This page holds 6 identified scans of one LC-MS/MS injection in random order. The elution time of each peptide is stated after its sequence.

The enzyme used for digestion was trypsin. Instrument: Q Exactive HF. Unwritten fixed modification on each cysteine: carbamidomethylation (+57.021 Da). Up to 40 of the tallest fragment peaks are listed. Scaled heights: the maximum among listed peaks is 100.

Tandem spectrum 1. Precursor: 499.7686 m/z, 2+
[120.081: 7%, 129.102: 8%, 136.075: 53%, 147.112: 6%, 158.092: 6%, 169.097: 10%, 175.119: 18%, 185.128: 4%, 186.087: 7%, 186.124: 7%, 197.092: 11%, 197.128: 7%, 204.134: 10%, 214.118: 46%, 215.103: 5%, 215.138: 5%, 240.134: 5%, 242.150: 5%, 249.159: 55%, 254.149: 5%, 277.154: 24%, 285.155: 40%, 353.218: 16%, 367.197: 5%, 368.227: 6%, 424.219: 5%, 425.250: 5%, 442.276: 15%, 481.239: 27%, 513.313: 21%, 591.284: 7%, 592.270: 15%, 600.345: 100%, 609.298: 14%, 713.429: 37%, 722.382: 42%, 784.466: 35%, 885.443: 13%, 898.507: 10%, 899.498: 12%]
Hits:
- LYLQGGYGK	99%
What each peak is: 129.102 -> y1-H2O | 136.075 -> Y immonium | 147.112 -> y1 | 186.124 -> y2-H2O | 204.134 -> y2 | 249.159 -> a2 | 277.154 -> b2 | 367.197 -> y3 | 424.219 -> y4 | 481.239 -> y5 | 592.270 -> y6-NH3 | 609.298 -> y6 | 722.382 -> y7 | 885.443 -> y8
Looks chimeric with: VNAISAGPIR [z=2] - 175.119 -> y1 | 214.118 -> b2 | 285.155 -> b3 | 442.276 -> y4 | 513.313 -> y5 | 600.345 -> y6 | 713.429 -> y7 | 784.466 -> y8 | 898.507 -> y9
Eluted at 54.8 min

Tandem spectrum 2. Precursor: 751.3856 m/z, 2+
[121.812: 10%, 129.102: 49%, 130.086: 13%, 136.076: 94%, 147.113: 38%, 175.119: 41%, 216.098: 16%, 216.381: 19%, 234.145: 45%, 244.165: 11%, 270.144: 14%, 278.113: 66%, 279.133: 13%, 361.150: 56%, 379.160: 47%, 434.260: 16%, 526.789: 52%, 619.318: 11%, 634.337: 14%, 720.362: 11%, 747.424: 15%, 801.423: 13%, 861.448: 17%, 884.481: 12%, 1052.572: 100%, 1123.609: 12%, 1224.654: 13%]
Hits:
- YNTAPAHIAETVSK	99%
What each peak is: 129.102 -> y1-H2O | 130.086 -> y1-NH3 | 136.076 -> Y immonium | 147.113 -> y1 | 216.098 -> int. NT | 234.145 -> y2 | 270.144 -> int. TAP | 278.113 -> b2 | 361.150 -> b3-H2O | 379.160 -> b3 | 434.260 -> y4 | 526.789 -> y10^2 | 619.318 -> int. PAHIAE | 634.337 -> y6 | 747.424 -> y7 | 884.481 -> y8 | 1052.572 -> y10 | 1123.609 -> y11 | 1224.654 -> y12
Eluted at 50.8 min

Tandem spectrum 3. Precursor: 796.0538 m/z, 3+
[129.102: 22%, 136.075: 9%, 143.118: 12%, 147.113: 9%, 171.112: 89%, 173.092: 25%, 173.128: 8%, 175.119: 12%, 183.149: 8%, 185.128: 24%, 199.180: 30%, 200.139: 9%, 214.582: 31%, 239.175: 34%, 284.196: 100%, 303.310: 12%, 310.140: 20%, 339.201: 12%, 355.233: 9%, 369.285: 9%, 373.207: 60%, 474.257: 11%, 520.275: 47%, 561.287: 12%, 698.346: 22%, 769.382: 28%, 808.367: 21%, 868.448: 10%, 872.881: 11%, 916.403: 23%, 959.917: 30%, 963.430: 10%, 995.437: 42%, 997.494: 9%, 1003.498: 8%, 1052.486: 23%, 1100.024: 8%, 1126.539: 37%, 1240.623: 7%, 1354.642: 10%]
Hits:
- VALIASSEGGM[Oxidation]DIEEVAHSTPEK	99%
What each peak is: 129.102 -> y1-H2O | 143.118 -> a2 | 147.113 -> y1 | 171.112 -> b2 | 185.128 -> int. AL | 284.196 -> b3 | 373.207 -> y3 | 474.257 -> y4 | 561.287 -> y5 | 698.346 -> y6 | 769.382 -> y7 | 808.367 -> y15^2 | 868.448 -> y8 | 872.881 -> y16^2 | 916.403 -> y17^2 | 959.917 -> y18^2 | 995.437 -> y19^2 | 997.494 -> y9 | 1126.539 -> y10 | 1354.642 -> y12
Eluted at 84.1 min

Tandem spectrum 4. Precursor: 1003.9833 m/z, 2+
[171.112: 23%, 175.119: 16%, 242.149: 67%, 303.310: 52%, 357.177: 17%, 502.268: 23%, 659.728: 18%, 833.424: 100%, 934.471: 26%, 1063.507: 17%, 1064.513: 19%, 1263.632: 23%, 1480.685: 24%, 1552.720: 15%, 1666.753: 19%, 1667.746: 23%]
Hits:
- VAAVDAGCSIETPAYNVNR	99%
What each peak is: 171.112 -> b2 | 175.119 -> y1 | 242.149 -> b3 | 357.177 -> int. AAVD | 502.268 -> y4 | 833.424 -> y7 | 934.471 -> y8 | 1063.507 -> y9 | 1064.513 -> y9 isotope | 1263.632 -> y11 | 1480.685 -> y13 | 1666.753 -> y15 | 1667.746 -> y15 isotope
Eluted at 71.4 min

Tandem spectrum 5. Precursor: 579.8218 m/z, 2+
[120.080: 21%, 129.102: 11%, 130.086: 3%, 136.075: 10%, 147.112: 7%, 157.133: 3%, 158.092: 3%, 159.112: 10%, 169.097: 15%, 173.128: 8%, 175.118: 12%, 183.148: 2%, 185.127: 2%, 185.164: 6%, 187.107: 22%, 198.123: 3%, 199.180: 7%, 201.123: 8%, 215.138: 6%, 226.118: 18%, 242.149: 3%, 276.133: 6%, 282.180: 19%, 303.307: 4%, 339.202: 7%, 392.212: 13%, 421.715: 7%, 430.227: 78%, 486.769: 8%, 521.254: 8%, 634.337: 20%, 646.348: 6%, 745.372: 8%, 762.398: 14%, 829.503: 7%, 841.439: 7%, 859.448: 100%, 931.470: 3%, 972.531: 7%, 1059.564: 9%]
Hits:
- VSLPQLETGSK	99%
What each peak is: 129.102 -> y1-H2O | 130.086 -> y1-NH3 | 147.112 -> y1 | 159.112 -> a2 | 169.097 -> b2-H2O | 173.128 -> int. SL-CO | 187.107 -> b2 | 198.123 -> int. PQ-CO | 201.123 -> int. SL | 226.118 -> int. PQ | 242.149 -> int. QL | 282.180 -> b3-H2O | 339.202 -> int. LPQ | 392.212 -> y4 | 421.715 -> y8-NH3^2 | 430.227 -> y8^2 | 486.769 -> y9^2 | 521.254 -> y5 | 634.337 -> y6 | 745.372 -> y7-NH3 | 762.398 -> y7 | 841.439 -> y8-H2O | 859.448 -> y8 | 972.531 -> y9 | 1059.564 -> y10
Eluted at 72.8 min

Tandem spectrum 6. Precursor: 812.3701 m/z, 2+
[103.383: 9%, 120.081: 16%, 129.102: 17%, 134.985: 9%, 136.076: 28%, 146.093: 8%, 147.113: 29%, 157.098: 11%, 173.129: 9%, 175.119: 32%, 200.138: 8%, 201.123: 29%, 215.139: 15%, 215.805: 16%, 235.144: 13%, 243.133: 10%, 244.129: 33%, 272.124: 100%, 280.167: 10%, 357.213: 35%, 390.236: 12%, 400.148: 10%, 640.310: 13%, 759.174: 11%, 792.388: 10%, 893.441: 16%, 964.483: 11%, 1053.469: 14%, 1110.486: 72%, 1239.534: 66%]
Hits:
- VGDIEGCTWSESGVK	99%
What each peak is: 129.102 -> a2 | 147.113 -> y1 | 157.098 -> b2 | 215.139 -> int. IE-CO | 243.133 -> int. IE | 244.129 -> a3 | 272.124 -> b3 | 390.236 -> y4 | 792.388 -> y7 | 893.441 -> y8 | 1053.469 -> y9 | 1110.486 -> y10 | 1239.534 -> y11
Eluted at 66.9 min